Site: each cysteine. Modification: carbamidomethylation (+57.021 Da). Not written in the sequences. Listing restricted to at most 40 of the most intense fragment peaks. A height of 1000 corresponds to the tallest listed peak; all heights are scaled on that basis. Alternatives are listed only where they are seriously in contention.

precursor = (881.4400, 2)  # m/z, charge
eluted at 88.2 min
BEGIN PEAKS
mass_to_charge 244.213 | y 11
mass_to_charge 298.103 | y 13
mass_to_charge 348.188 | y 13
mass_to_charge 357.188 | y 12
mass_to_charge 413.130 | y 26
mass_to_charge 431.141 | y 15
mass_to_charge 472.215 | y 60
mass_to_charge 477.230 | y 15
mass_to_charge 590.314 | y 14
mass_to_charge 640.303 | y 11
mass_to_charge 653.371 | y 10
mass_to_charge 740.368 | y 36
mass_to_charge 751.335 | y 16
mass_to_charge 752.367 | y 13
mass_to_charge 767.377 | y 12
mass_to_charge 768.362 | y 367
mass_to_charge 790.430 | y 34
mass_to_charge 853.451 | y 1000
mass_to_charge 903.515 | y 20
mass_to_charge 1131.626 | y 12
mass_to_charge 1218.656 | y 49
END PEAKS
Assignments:
y3 +SNK 348.19
y4 +E 477.23
y5 +I 590.31
y7 +SL 790.43
y8 +I 903.52
y10 +DL 1131.63
y11 +S 1218.66
b4 431.14
b3-H2O 298.10
b4-H2O 413.13
Peptide: EGEDISDLISLIESNK
Match confidence: 90%
PTMs: none
Intensity explained: 12%
Cleavages seen: 8 of 15
Species: Entamoeba histolytica
Measured neutral mass: 1760.865 Da
Order taken from the database: E1-D4, D7-L8, S10-L11, S14-K16

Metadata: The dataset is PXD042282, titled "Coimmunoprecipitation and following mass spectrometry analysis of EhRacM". Sample origin: Entamoeba histolytica HM-1:IMSS. The sample was digested using trypsin. Spectra from Orbitrap Fusion Lumos.